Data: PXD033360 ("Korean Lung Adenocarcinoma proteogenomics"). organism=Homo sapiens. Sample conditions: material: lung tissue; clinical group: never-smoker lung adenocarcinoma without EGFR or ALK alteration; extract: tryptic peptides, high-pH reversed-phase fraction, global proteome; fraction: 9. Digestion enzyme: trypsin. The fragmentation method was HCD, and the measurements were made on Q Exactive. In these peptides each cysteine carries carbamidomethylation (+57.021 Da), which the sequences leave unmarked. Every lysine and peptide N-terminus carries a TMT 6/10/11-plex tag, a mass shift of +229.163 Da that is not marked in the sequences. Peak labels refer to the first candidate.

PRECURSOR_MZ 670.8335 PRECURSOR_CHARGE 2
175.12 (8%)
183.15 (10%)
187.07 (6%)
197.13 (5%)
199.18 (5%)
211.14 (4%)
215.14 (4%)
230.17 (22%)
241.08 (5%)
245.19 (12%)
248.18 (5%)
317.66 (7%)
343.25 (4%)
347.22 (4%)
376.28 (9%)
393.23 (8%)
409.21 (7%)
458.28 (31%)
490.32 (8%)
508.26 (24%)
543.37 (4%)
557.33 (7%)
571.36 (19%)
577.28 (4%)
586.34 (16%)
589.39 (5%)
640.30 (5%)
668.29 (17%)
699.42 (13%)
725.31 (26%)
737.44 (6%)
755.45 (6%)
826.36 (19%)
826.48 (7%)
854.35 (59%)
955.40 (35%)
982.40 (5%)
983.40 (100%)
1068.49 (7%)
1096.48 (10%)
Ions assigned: y_2 +LI = 245.19; b_1 +Y = 393.23; b_2 +D = 508.26; b_3 +C = 668.29; b_4 +G = 725.31; b_5 +E = 854.35; b_6 +E = 983.40; b_7 +I = 1096.48; a_3 = 640.30; a_5 = 826.36; a_6 = 955.40; a_7 = 1068.49; int(GE) = 187.07; cleaved tag = 230.17
Leading candidate: YDCGEEILI
Chance of being right: 0.99
PTMs: only the fixed ones | Elemental formula: C56[13C]4H94N11[15N]O20S | Error: -0.6 ppm | Explained intensity: 63% | Backbone bonds with an ion: 7 of 8 | Residues the ladder does not order: none